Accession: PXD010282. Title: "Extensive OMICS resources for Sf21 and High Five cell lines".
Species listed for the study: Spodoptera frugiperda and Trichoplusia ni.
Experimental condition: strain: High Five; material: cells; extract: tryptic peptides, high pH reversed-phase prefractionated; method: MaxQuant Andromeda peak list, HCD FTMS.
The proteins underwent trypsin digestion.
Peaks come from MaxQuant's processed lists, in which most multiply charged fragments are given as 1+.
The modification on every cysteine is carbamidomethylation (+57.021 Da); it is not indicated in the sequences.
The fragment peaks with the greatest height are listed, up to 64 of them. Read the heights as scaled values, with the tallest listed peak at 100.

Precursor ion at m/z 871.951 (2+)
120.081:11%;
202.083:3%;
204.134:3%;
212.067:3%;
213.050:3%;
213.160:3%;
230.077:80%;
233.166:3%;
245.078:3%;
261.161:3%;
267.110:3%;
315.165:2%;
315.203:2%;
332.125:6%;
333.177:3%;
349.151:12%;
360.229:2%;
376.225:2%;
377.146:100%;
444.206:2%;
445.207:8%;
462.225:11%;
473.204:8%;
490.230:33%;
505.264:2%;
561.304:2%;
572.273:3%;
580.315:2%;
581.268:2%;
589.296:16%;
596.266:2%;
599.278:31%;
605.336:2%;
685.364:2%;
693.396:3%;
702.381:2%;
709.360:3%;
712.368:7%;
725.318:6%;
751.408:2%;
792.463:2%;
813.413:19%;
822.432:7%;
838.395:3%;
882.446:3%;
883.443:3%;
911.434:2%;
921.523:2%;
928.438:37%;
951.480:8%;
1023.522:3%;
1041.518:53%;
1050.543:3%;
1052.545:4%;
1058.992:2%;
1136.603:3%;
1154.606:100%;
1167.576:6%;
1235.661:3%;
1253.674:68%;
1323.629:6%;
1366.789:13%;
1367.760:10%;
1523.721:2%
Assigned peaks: [(204.134, "y2+"), (333.177, "y3+"), (599.278, "y5+"), (712.368, "y6+"), (813.413, "y7+"), (928.438, "y8+"), (1041.518, "y9+"), (1154.606, "y10+"), (1253.674, "y11+"), (230.077, "b2+"), (377.146, "b3+"), (490.230, "b4+"), (589.296, "b5+"), (702.381, "b6+"), (315.165, "y3-H2O+"), (444.206, "y4-H2O+"), (581.268, "y5-H2O+"), (1136.603, "y10-H2O+"), (1235.661, "y11-H2O+"), (212.067, "b2-H2O+"), (213.050, "b2-NH3+"), (473.204, "b4-NH3+"), (572.273, "b5-NH3+"), (202.083, "a2+"), (349.151, "a3+"), (561.304, "a5+"), (213.160, "int. LV"), (233.166, "int. FL-CO"), (261.161, "int. FL"), (267.110, "int. HE"), (360.229, "int. FLV"), (120.081, "F immonium")]
Likeliest peptide: DNFLVLLDTLHEEGK
Certainty: 0.99
Elemental formula: C78H123N19O26 | Share of listed intensity explained: 82% | Bond coverage: 11 of 14 | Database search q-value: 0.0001 | Measured neutral mass: 1741.887 Da | Order taken from the database: D1-N2, H11-E12, G14-K15